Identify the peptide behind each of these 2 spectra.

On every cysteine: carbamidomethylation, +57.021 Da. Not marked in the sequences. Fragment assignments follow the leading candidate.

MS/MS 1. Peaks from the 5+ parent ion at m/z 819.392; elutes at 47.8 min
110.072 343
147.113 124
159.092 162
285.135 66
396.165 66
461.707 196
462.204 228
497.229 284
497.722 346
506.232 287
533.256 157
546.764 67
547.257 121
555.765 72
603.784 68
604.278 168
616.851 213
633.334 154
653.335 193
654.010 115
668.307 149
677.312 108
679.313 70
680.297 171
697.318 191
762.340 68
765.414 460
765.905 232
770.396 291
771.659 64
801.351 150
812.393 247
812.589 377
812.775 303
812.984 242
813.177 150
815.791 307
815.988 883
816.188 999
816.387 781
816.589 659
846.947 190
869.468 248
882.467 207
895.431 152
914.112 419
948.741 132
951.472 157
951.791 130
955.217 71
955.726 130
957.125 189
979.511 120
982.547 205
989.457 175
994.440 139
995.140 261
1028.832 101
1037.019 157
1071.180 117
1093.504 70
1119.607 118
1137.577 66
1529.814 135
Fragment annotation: y1 +K at 147.113; y5 at 633.334; y6 +H at 770.396; y7 +V at 869.468; y8 +L at 982.547; y9 +H at 1119.607; y10 2+ +L at 616.851; y13 +PAE at 1529.814; y13 2+ at 765.414; y14 2+ +Y at 846.947; y15 2+ +A at 882.467; y17 2+ +GH at 979.511; y17 3+ at 653.335; y18 2+ +D at 1037.019; y25 3+ at 914.112; y26 3+ +E at 957.125; y27 3+ +N at 995.140; b5 at 697.318; b8 2+ +WGA at 506.232; b9 2+ +V at 555.765; b11 2+ +NE at 677.312; b3-NH3 at 396.165; b5-H2O at 679.313; b5-NH3 at 680.297; b7-H2O 2+ at 461.707; b7-NH3 2+ at 462.204; b8-NH3 at 994.440; b8-H2O 2+ at 497.229; b8-NH3 2+ at 497.722; b9-NH3 at 1093.504; b9-H2O 2+ at 546.764; b9-NH3 2+ at 547.257; b10-H2O 2+ at 603.784; b10-NH3 2+ at 604.278; b11-H2O 2+ at 668.307; precursor-H2O 5+ at 815.791; precursor-NH3 5+ at 815.988; FH internal at 285.135; immonium H at 110.072; immonium W at 159.092; precursor-NH3 5+ isotope at 816.188; precursor-NH3 5+ 2nd isotope at 816.387; precursor-NH3 5+ 3rd isotope at 816.589
Rank 1: QFHFHWGAVNEGGSEHTVDGHAYPAELHLVHWNSVK
Assignment confidence: 0.90
Modified residues: none

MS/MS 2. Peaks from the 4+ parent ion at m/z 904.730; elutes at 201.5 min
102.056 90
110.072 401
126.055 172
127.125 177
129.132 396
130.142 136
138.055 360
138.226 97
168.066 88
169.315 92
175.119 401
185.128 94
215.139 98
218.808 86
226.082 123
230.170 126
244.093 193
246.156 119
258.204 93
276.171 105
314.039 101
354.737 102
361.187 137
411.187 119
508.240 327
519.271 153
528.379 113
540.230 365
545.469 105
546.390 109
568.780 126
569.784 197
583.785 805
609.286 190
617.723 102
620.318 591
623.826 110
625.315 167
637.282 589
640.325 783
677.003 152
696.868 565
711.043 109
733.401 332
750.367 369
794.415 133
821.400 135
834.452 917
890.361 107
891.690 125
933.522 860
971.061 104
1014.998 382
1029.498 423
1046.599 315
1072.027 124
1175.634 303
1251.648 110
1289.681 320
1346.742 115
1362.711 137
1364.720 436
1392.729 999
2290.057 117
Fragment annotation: y1 +R at 175.119; y2 +A at 246.156; y4 +CL at 519.271; y5 +T at 620.318; y6 +L at 733.401; y7 +T at 834.452; y8 +V at 933.522; y9 +L at 1046.599; y10 +E at 1175.634; y11 +N at 1289.681; b14 2+ at 794.415; b19 2+ at 1072.027; a1 at 102.056; PPSE internal at 411.187; PPPSE internal at 508.240; PPSEE internal at 540.230; PPPSEE internal at 637.282; immonium H at 110.072
Rank 1: (ac)-SGNTFRPEVHLLPPPSEELALNELVTLTCLAR
Assignment confidence: 0.85
Modified residues: acetylation on the N-terminus

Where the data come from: The sample comes from Homo sapiens. enzyme=trypsin. The peptide ions were fragmented by HCD.